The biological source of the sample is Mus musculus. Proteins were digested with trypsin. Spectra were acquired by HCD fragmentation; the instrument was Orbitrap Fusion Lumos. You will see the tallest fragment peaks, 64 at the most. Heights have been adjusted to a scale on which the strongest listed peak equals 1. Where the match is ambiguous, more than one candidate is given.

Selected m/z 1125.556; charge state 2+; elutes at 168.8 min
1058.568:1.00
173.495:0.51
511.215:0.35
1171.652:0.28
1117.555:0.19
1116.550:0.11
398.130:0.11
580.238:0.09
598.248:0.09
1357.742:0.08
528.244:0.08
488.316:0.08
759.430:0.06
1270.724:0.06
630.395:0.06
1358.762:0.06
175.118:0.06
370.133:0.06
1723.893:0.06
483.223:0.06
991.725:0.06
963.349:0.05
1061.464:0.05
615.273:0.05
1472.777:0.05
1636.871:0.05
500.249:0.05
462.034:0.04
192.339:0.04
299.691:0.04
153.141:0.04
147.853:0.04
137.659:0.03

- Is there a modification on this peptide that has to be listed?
  No, none.

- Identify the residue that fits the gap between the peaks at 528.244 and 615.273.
  The spacing of 87.029 matches serine (S), whose residue mass is 87.032.

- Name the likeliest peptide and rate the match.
  QGDNLSYDSVIPMAEAASIIR
How sure: very strong

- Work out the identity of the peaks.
  y10 at 1058.568, b5-17 at 511.215, y11 at 1171.652, prec-18^2 at 1116.550, b4-17 at 398.130, b6-17 at 598.248, y13 at 1357.742, b5 at 528.244, y4 at 488.316, y7 at 759.430, y12 at 1270.724, y6 at 630.395, y1 at 175.118, b10-18 at 1061.464, b6 at 615.273, y14 at 1472.777, a5 at 500.249

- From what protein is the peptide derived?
  Integrin alpha-X (Itgax, Q9QXH4), residues 264 to 284.